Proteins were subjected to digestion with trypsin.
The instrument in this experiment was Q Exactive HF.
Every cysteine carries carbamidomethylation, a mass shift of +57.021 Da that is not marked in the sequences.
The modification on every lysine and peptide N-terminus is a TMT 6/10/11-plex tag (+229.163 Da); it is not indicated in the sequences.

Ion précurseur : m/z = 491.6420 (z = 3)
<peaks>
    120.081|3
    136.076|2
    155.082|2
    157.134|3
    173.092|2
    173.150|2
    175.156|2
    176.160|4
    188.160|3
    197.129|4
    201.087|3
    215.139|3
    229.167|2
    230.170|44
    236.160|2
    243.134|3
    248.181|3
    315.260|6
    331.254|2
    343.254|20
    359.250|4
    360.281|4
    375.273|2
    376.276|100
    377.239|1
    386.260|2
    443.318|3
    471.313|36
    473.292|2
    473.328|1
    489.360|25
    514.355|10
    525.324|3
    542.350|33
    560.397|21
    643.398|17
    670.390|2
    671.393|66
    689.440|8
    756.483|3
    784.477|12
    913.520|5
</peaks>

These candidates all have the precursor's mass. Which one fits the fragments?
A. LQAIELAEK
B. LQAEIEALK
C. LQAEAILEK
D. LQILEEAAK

The answer is B. The counts of b and y ions that match are 6 for A, 10 for B, 5 for C and 3 for D.

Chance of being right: 0.99
Annotated peaks:
376.276: y1
671.393: b4
230.170: tag ion
471.313: b2
542.350: b3
489.360: y2
560.397: y3
343.254: b1
643.398: a4
784.477: b5
514.355: a3
689.440: y4
315.260: a1
913.520: b6
359.250: y1-NH3
443.318: a2
201.087: int(AE)
243.134: int(EI)
215.139: int(EI-CO)
756.483: a5
525.324: b3-NH3
173.092: int(AE-CO)